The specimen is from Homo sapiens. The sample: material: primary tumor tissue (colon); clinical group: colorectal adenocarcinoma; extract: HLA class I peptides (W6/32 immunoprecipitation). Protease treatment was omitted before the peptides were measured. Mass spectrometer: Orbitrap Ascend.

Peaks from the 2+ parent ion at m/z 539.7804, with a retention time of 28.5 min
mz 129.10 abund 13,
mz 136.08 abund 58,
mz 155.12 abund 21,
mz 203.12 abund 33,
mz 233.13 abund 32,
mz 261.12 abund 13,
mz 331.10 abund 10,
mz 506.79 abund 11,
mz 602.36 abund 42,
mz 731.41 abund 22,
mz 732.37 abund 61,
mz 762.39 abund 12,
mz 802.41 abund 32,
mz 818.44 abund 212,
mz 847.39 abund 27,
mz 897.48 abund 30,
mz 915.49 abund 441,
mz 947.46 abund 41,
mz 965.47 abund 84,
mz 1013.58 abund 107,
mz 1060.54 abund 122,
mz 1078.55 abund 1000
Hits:
  YPSEKRGEL - confident, 99%
Modified residues: none
Formula: C47H75N13O16
Theoretical neutral mass: 1077.5455 Da
Error: +0.7 ppm
Cleavages seen: 5 of 8
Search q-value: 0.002
From protein: Eukaryotic elongation factor 2 kinase (EEF2K, O00418)
Location: 443-451
Residues whose order the peaks leave open: K5-E8
Peak labels: y5+ = 602.36, y6+ = 731.41, y7+ = 818.44, y8+ = 915.49, b2+ = 261.12, b8+ = 947.46, y8-H2O+ = 897.48, a2+ = 233.13, prec+ = 1078.55, imm(Y) = 136.08